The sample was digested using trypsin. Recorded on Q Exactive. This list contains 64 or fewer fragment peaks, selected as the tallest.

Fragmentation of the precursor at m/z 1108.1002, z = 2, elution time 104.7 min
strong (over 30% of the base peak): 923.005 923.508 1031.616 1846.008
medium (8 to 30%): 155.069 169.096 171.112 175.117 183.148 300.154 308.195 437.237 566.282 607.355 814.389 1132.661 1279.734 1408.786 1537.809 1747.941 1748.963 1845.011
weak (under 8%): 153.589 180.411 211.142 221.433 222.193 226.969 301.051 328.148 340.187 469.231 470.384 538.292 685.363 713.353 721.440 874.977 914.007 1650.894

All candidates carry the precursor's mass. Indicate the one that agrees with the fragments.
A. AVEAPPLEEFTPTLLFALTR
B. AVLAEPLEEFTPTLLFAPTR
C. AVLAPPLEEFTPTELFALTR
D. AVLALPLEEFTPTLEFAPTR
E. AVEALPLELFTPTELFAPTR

Option: A; peptide: AVEAPPLEEFTPTLLFALTR. Matching b and y ions: 13 for A, 2 for B, 3 for C, 2 for D and 5 for E.

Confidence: 99%
Peak labels:
923.508 y16 2+ 13C
923.005 y16 2+
1031.616 y9
1846.008 y16 13C
171.112 b2
437.237 int(PPLE)
1279.734 y11
1132.661 y10
1845.011 y16
1408.786 y12
300.154 b3
1747.941 y15
175.117 y1
308.195 int(PPL)
1537.809 y13
169.096 int(AP)
607.355 y5
183.148 int(PL-CO)
1650.894 y14
914.007 y16-H2O 2+
340.187 int(PLE)
211.142 int(PL)